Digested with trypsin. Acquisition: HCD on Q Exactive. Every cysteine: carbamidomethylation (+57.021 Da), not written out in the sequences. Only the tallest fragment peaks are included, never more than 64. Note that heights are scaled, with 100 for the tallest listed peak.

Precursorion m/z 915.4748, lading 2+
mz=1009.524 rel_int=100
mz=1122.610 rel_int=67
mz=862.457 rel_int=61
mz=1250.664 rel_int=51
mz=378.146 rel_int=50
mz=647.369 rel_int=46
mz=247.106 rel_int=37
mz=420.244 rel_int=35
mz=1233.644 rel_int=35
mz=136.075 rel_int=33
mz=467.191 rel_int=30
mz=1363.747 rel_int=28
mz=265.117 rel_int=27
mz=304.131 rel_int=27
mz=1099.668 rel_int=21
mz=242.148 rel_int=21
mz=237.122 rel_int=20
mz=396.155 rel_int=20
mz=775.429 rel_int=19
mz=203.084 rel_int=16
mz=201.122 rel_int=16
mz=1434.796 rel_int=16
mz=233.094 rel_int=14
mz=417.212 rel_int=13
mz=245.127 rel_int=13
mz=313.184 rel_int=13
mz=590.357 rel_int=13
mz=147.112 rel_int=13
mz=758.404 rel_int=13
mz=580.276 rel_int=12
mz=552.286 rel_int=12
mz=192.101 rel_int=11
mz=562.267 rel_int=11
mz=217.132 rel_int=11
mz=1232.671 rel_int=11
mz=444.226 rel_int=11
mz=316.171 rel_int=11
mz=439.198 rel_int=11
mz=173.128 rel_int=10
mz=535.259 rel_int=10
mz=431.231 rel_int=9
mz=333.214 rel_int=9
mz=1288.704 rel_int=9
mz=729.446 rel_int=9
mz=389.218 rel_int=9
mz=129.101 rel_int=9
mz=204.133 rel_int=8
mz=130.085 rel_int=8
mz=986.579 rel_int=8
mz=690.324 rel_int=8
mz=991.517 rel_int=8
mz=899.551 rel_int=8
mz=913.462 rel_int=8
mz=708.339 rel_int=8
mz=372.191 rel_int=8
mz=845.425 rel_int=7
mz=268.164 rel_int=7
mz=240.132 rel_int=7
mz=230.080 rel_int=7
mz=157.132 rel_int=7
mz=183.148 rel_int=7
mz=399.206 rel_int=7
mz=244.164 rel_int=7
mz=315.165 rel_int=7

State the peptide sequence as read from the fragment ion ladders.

The 2+ precursor ion, m/z 915.4748, has neutral mass 1828.935 Da.

y series from the C-terminal end, starting value H2O + H+ (19.018):
y1 147.112: +128.094 = K
y3 333.214: +186.102 = perhaps S + V (order unknown)
y4 420.244: +87.030 = S
y6 590.357: +170.113 = perhaps A + V, or G + L/I (order unknown)
y7 647.369: +57.012 = G
y8 775.429: +128.060 = Q
y9 862.457: +87.028 = S
y10 1009.524: +147.067 = F
y11 1122.610: +113.086 = L/I
y12 1250.664: +128.054 = Q
y13 1363.747: +113.083 = L/I
y14 1434.796: +71.049 = A
The last y ion falls 395.15 short of MH+, which corresponds to a gap of unknown composition

b series, N-terminal residue first, counted from a proton (1.007):
b2 265.117: +264.110 = perhaps T + Y (order unknown)
b3 396.155: +131.038 = M
b4 467.191: +71.036 = A
b5 580.276: +113.085 = L/I
b6 708.339: +128.063 = Q

Reading, N- to C-terminus: {264.110}MALQLFSQG{170.113}S{186.102}K (unresolved stretches are given as masses). Each L may be isoleucine.

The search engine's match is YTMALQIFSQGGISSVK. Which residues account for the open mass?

Gap 264.110 -> YT (264.111)
Gap 170.113 -> GI (170.106)
Gap 186.102 -> SV (186.100)
Peptide mass: 1828.939 Da (calculated).

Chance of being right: 99%
Peak annotations: 129.101 (y(1)-H2O) | 130.085 (y(1)-NH3) | 136.075 (immonium Y) | 147.112 (y(1)) | 173.128 (internal IS-CO) | 201.122 (internal IS) | 203.084 (internal MA) | 233.094 (internal TM) | 237.122 (a(2)) | 242.148 (internal LQ) | 247.106 (b(2)-H2O) | 265.117 (b(2)) | 304.131 (internal TMA) | 313.184 (internal ALQ) | 315.165 (internal GGIS) | 333.214 (y(3)) | 378.146 (b(3)-H2O) | 389.218 (internal QIF) | 396.155 (b(3)) | 417.212 (internal TMAL) | 420.244 (y(4)) | 439.198 (a(4)) | 444.226 (internal MALQ) | 467.191 (b(4)) | 552.286 (a(5)) | 562.267 (b(5)-H2O) | 580.276 (b(5)) | 590.357 (y(6)) | 647.369 (y(7)) | 690.324 (b(6)-H2O) | 708.339 (b(6)) | 758.404 (y(8)-NH3) | 775.429 (y(8)) | 845.425 (y(9)-NH3) | 862.457 (y(9)) | 991.517 (y(10)-H2O) | 1009.524 (y(10)) | 1122.610 (y(11)) | 1232.671 (y(12)-H2O) | 1233.644 (y(12)-NH3) | 1250.664 (y(12)) | 1363.747 (y(13)) | 1434.796 (y(14))